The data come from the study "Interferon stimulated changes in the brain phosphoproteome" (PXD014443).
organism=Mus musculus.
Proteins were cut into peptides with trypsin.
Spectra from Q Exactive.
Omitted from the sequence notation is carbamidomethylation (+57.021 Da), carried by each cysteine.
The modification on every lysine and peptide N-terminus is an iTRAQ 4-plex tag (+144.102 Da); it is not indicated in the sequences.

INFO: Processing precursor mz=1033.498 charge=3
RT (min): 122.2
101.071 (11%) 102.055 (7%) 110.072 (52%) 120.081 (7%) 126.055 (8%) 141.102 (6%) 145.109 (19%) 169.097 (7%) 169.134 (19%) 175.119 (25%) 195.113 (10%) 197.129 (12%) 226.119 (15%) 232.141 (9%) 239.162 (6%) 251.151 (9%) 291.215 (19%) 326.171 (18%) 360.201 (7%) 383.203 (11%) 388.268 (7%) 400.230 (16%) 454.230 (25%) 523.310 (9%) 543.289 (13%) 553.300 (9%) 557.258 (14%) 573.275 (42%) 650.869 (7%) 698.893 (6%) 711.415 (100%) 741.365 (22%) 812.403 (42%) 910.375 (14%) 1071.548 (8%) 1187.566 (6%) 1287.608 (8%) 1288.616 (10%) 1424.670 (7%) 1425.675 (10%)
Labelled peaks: 175.119 is y1, 400.230 is y3, 711.415 is y6, 1071.548 is y10, 1287.608 is y12, 1424.670 is y13, 232.141 is b1, 360.201 is b2, 910.375 is b8, 383.203 is y3-NH3, 1425.675 is y27-NH3 2+, 573.275 is b5-H3PO4, 741.365 is b7-H3PO4, 812.403 is b8-H3PO4, 141.102 is int. PA-CO, 169.097 is int. PA, 169.134 is int. PV-CO, 197.129 is int. PV, 226.119 is int. PQ, 251.151 is int. IH, 326.171 is int. PVE, 454.230 is int. PVEQ, 553.300 is int. PVEQV, 101.071 is immonium Q, 102.055 is immonium E, 110.072 is immonium H, 145.109 is intact tag, 1288.616 is y12 13C
Peptide: SQSGS[Phospho]PAAPVEQVVIHTDTSGDPTLPQR 0.75; or SQS[Phospho]GSPAAPVEQVVIHTDTSGDPTLPQR 0.10
The peaks do not settle the modification site.
Neutral mass: 3097.472 Da